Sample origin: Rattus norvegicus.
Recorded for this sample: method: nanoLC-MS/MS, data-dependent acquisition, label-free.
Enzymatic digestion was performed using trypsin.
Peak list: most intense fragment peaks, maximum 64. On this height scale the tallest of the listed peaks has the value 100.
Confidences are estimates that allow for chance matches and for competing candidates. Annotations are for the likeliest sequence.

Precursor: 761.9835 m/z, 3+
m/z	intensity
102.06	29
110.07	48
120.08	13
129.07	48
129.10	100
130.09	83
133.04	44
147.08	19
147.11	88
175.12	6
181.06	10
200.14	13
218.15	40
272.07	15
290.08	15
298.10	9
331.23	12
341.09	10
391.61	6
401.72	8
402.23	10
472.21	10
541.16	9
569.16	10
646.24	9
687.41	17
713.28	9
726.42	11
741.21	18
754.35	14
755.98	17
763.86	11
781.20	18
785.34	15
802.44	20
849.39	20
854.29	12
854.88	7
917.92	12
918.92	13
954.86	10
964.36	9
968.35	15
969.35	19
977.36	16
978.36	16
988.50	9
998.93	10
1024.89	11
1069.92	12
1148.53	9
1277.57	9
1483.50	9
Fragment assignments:
m/z 147.11: y1+ +K
m/z 218.15: y2+ +A
m/z 331.23: y3+ +L
m/z 687.41: y6+ +RAE
m/z 802.44: y7+ +D
m/z 401.72: y7++
m/z 988.50: y9+ +AD
m/z 1148.53: y10+ +C[+57.0215]
m/z 1277.57: y11+ +E
m/z 849.39: y15++
m/z 917.92: y16++ +H
m/z 290.08: b2+ +EC[+57.0215]
m/z 781.20: b6+
m/z 977.36: b16++
m/z 129.10: y1-H2O+
m/z 130.09: y1-NH3+
m/z 200.14: y2-H2O+
m/z 272.07: b2-H2O+
m/z 569.16: b4-H2O+
m/z 968.35: b16-H2O++
m/z 1024.89: b17-H2O++
m/z 102.06: a1+
m/z 755.98: precursor-H2O+++
m/z 298.10: C[+57.0215]H internal
m/z 472.21: DRAE internal
m/z 110.07: immonium H
m/z 133.04: immonium C(cam)
Likeliest peptide: EC[+57.0215]C[+57.0215]HGDLLEC[+57.0215]ADDRAELAK with a sodium ion in place of a proton (+21.982 Da) (unlocalised)
ID confidence: probable
From protein: Albumin (Alb, P02770)
Residues: 268-286
Observed mass: 2282.929 Da